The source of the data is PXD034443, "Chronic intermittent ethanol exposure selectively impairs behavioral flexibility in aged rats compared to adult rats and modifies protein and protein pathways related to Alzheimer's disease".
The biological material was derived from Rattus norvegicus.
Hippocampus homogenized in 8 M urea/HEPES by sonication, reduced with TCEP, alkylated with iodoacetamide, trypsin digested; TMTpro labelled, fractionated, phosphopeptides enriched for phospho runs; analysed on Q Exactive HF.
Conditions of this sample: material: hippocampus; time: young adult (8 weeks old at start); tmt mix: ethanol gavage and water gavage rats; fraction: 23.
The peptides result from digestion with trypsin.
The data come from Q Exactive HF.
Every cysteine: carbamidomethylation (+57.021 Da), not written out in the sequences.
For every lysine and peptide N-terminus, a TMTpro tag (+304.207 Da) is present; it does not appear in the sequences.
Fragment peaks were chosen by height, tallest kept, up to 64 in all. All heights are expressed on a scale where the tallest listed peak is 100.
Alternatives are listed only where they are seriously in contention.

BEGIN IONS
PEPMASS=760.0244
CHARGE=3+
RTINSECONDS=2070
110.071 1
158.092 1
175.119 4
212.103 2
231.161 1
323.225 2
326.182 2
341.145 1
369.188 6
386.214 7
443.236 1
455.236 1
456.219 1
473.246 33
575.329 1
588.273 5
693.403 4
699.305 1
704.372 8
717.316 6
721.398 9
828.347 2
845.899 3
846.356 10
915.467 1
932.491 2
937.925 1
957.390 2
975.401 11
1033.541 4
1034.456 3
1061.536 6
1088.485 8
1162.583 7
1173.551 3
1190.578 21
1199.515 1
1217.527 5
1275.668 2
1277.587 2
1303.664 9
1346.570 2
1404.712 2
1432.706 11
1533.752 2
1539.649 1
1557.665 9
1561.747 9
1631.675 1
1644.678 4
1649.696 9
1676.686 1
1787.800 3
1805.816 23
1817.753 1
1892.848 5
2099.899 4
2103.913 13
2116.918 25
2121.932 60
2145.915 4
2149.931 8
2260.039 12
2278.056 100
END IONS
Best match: RMEPNEELEEEDSPGGR (confident)
Mods: only the fixed ones; Elemental formula: C86[13C]7H149N25[15N]2O37S; Theoretical neutral mass: 2277.0504 Da; Precursor mass error: +0.4 ppm; Bond coverage: 12 of 16; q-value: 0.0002; Protein match: UPF0696 protein C11orf68 homolog (Bles03, Q566Q8); Protein positions: 41-57; Neutral mass: 2277.051 Da
Fragment annotation: 158.092 (y1-NH3), 175.119 (y1), 212.103 (int(PN)), 231.161 (b1²⁺), 341.145 (int(EPN)), 369.188 (y4-NH3), 386.214 (y4), 455.236 (y5-H2O), 456.219 (y5-NH3), 473.246 (y5), 575.329 (b2-NH3), 588.273 (y6), 693.403 (a3), 699.305 (y7-H2O), 704.372 (b3-NH3), 717.316 (y7), 721.398 (b3), 828.347 (y8-H2O), 845.899 (b11²⁺), 846.356 (y8), 915.467 (b5-NH3), 932.491 (b5), 937.925 (b13-H2O²⁺), 957.390 (y9-H2O), 975.401 (y9), 1033.541 (a6), 1061.536 (b6), 1088.485 (y10), 1162.583 (a7), 1173.551 (b7-NH3), 1190.578 (b7), 1199.515 (y11-H2O), 1217.527 (y11), 1275.668 (a8), 1303.664 (b8), 1346.570 (y12), 1404.712 (a9), 1432.706 (b9), 1533.752 (a10), 1539.649 (y14-H2O), 1557.665 (y14), 1561.747 (b10), 1787.800 (b12-H2O), 1805.816 (b12), 1817.753 (y16), 1892.848 (b13), 2278.056 (prec)